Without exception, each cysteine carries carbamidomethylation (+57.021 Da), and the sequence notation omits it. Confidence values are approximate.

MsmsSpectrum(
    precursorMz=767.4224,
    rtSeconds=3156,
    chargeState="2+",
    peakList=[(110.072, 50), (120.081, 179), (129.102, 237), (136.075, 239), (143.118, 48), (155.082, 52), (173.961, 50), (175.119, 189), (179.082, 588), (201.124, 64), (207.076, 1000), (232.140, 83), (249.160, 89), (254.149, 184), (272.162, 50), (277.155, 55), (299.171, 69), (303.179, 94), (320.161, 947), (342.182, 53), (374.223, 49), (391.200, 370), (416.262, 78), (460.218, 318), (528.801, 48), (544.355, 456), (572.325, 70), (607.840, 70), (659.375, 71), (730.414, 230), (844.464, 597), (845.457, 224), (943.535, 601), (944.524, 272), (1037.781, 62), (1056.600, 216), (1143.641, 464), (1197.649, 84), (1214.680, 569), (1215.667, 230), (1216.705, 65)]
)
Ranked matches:
1. (+43.01)-YIASLVNADKLAGR [0.99]
Modifications: carbamylation on the N-terminus | Formula: C67H112N20O21 | Monoisotopic mass: 1532.8311 Da | Precursor error: -0.5 ppm | Cleavages seen: 13 of 13 | Organism: Homo sapiens | Observed mass: 1532.830 Da
Peaks accounted for:
136.08,Imm-Y
175.12,y1
179.08,a1
201.12,int. SL
207.08,b1
232.14,y2
254.15,int. IAS-H2O
272.16,int. IAS
303.18,y3
320.16,b2
391.20,b3
416.26,y4
460.22,b4-H2O
544.36,y5
572.33,y11^2+
607.84,y12^2+
659.38,y6
730.41,y7
844.46,y8
943.54,y9
1056.60,y10
1143.64,y11
1197.65,y12-NH3
1214.68,y12

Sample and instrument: The sample was obtained from Homo sapiens. Sample details: material: lung tissue; clinical group: lung squamous cell carcinoma tumor; method: label-free LC-MS/MS, Q Exactive, basic reversed-phase fractionation; fraction: bRPLC fraction 11. The peptides come from proteins digested with trypsin. Fragmentation | HCD.